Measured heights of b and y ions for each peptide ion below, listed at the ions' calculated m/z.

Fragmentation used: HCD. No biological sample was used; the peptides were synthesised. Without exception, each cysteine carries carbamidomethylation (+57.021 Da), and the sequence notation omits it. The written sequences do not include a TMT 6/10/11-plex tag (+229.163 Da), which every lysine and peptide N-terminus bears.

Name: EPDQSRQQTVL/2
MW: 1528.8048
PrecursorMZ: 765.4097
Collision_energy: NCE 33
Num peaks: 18
231.170 40 y(2)
332.218 20 y(3)
359.213 999 b(1)
456.266 20 b(2)
471.746 110 b(6)^2+
535.775 70 b(7)^2+
571.292 559 b(3)
586.307 40 y(10)^2+
599.804 90 b(8)^2+
650.328 240 b(9)^2+
699.351 100 b(4)
699.862 430 b(10)^2+
786.383 50 b(5)
831.468 40 y(7)
942.484 40 b(6)
959.527 350 y(8)
1074.554 10 y(9)
1171.607 500 y(10)

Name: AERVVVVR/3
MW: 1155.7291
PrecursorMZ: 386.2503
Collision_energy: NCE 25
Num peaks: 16
175.119 815 y(1)
236.666 61 y(4)^2+
274.187 200 y(2)
286.200 31 y(5)^2+
293.679 384 b(3)^2+
301.207 77 b(1)
343.213 31 b(4)^2+
364.250 138 y(6)^2+
373.256 569 y(3)
392.748 108 b(5)^2+
428.772 92 y(7)^2+
430.250 138 b(2)
442.282 400 b(6)^2+
472.324 722 y(4)
491.816 400 b(7)^2+
571.393 999 y(5)

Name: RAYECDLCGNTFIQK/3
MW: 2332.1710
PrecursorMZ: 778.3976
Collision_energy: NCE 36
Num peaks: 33
252.671 10 y(2)^2+
309.213 20 y(3)^2+
310.690 10 b(3)^2+
375.211 60 b(4)^2+
376.276 559 y(1)
386.271 50 b(1)
455.226 30 b(5)^2+
457.308 20 b(2)
504.334 769 y(2)
512.740 999 b(6)^2+
569.282 110 b(7)^2+
617.418 549 y(3)
620.372 30 b(3)
649.297 150 b(8)^2+
677.808 130 b(9)^2+
734.829 390 b(10)^2+
749.414 70 b(4)
764.487 320 y(4)
785.353 180 b(11)^2+
858.887 70 b(12)^2+
865.534 150 y(5)
909.445 20 b(5)
915.429 20 b(13)^2+
1024.472 330 b(6)
1036.599 120 y(7)
1137.556 100 b(7)
1196.630 60 y(8)
1297.587 30 b(8)
1309.714 30 y(9)
1354.608 50 b(9)
1468.651 50 b(10)
1569.699 10 b(11)
1716.767 20 b(12)

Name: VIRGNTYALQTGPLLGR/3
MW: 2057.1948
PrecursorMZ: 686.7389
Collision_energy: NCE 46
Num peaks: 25
175.119 789 y(1)
232.140 260 y(2)
299.716 70 b(3)^2+
329.239 999 b(1)
345.224 190 y(3)
385.248 60 b(5)^2+
435.772 130 b(6)^2+
442.323 500 b(2)
458.309 100 y(4)
517.303 290 b(7)^2+
552.822 509 b(8)^2+
555.361 150 y(5)
598.424 70 b(3)
609.364 150 b(9)^2+
612.383 180 y(6)
655.445 60 b(4)
673.393 70 b(10)^2+
713.430 110 y(7)
769.488 60 b(5)
841.489 70 y(8)
870.536 90 b(6)
954.573 40 y(9)
1025.610 40 y(10)
1033.599 160 b(7)
1104.636 110 b(8)

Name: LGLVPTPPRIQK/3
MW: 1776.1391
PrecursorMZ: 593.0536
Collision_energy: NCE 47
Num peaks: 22
343.254 370 b(1)
376.276 310 y(1)
387.263 20 y(4)^2+
400.276 799 b(2)
435.790 30 y(5)^2+
484.316 130 y(6)^2+
504.334 220 y(2)
513.360 999 b(3)
534.840 10 y(7)^2+
580.871 20 b(9)^2+
583.366 100 y(8)^2+
612.428 559 b(4)
617.418 180 y(3)
632.901 30 y(9)^2+
709.481 20 b(5)
717.953 20 y(11)^2+
810.529 120 b(6)
870.572 20 y(5)
967.625 80 y(6)
1068.673 20 y(7)
1165.725 160 y(8)
1264.794 30 y(9)

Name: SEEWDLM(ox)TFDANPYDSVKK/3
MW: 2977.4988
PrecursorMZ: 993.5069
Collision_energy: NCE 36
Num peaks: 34
317.202 90 b(1)
367.270 40 y(2)^2+
376.276 240 y(1)
416.805 40 y(3)^2+
446.245 170 b(2)
460.321 759 y(4)^2+
517.834 70 y(5)^2+
575.287 340 b(3)
599.366 30 y(6)^2+
647.892 709 y(7)^2+
704.914 140 y(8)^2+
733.534 210 y(2)
740.432 260 y(9)^2+
761.367 180 b(4)
797.946 50 y(10)^2+
832.602 70 y(3)
871.480 90 y(11)^2+
876.394 999 b(5)
919.634 250 y(4)
922.004 40 y(12)^2+
989.478 500 b(6)
1034.661 190 y(5)
1136.513 100 b(7)
1197.724 90 y(6)
1237.561 40 b(8)
1294.777 450 y(7)
1384.629 20 b(9)
1408.820 70 y(8)
1479.857 40 y(9)
1499.656 40 b(10)
1570.693 20 b(11)
1594.884 30 y(10)
1684.736 20 b(12)
1741.953 10 y(11)

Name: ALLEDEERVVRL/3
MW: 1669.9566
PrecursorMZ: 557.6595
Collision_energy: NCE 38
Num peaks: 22
132.102 50 y(1)
288.203 100 y(2)
301.207 260 b(1)
321.724 230 y(5)^2+
386.245 859 y(6)^2+
387.271 140 y(3)
414.291 719 b(2)
450.767 999 y(7)^2+
486.340 230 y(4)
508.280 320 y(8)^2+
527.375 619 b(3)
572.801 90 y(9)^2+
593.319 220 b(8)^2+
629.344 180 y(10)^2+
642.854 140 b(9)^2+
656.418 340 b(4)
685.886 120 y(11)^2+
692.388 210 b(10)^2+
770.438 50 b(11)^2+
771.445 749 b(5)
900.488 230 b(6)
1029.530 40 b(7)

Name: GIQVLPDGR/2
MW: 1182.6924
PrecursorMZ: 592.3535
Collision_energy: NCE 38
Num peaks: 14
175.119 70 y(1)
232.140 999 y(2)
287.192 100 b(1)
347.167 10 y(3)
400.276 120 b(2)
444.220 70 y(4)
528.334 290 b(3)
557.304 40 y(5)
627.403 320 b(4)
656.373 40 y(6)
740.487 210 b(5)
784.431 40 y(7)
897.515 20 y(8)
952.567 170 b(7)

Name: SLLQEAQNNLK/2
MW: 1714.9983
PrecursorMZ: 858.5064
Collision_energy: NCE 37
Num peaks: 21
317.202 819 b(1)
376.276 879 y(1)
430.286 999 b(2)
489.360 340 y(2)
543.370 799 b(3)
603.403 300 y(3)
671.429 579 b(4)
700.409 80 y(10)^2+
717.446 350 y(4)
800.472 609 b(5)
845.504 220 y(5)
871.509 300 b(6)
916.541 340 y(6)
999.567 190 b(7)
1045.584 220 y(7)
1113.610 130 b(8)
1173.642 180 y(8)
1227.653 150 b(9)
1286.727 130 y(9)
1340.737 70 b(10)
1399.811 50 y(10)